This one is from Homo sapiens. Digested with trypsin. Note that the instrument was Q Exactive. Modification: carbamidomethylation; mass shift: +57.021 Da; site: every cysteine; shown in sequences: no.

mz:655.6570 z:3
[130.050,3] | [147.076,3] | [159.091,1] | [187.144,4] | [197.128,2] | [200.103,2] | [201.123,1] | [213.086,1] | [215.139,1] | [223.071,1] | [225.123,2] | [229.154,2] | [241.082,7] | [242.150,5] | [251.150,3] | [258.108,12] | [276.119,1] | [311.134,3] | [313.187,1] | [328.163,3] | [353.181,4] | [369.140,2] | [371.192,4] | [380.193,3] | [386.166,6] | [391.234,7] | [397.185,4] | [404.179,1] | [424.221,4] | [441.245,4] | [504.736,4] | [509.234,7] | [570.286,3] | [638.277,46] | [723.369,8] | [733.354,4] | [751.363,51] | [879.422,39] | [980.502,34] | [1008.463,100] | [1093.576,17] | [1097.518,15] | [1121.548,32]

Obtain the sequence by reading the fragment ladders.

Precursor m/z = 655.6570, charge = 3+, neutral mass = 1963.949 Da.

y ions in order from the C-terminus, measured from water plus a proton (19.018):
y1 147.076: +128.058 = Q
y2 276.119: +129.043 = E
y3 404.179: +128.060 = Q
Subtract the last y ion from the whole peptide (MH+): 1560.78 = a gap, left open

b series from the N-terminal end, starting value H+ (1.007):
b2 251.150: +250.143 = possibly H + L/I
b3 380.193: +129.043 = E
b4 509.234: +129.041 = E
b5 638.277: +129.043 = E
b6 751.363: +113.086 = L/I
b7 879.422: +128.059 = Q
b8 1008.463: +129.041 = E
b9 1121.548: +113.085 = L/I

b 1121.548 plus y 404.179 differs from the neutral mass plus two protons by 440.24 = a gap, left open

Combined: <250.143>EEELQEL<440.24>QEQ. These steps give only the mass of each gap. L is written for L/I.

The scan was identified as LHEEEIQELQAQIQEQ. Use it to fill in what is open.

LH accounts for the 250.143 gap (calc. 250.143).
QAQI accounts for the 440.24 gap (calc. 440.238).
The peptide's calculated mass is 1963.949 Da.

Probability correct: 0.99
Peak assignments:
130.050 → y1-NH3
147.076 → y1
200.103 → int(QA)
242.150 → int(IQ)
251.150 → b2
258.108 → y2-H2O
276.119 → y2
313.187 → int(LQA)
328.163 → int(QAQ)
353.181 → int(EIQ-H2O)
371.192 → int(EIQ)
380.193 → b3
386.166 → y3-H2O
404.179 → y3
441.245 → int(LQAQ)
504.736 → b8++
509.234 → b4
638.277 → b5
723.369 → a6
733.354 → b6-H2O
751.363 → b6
879.422 → b7
1008.463 → b8
1121.548 → b9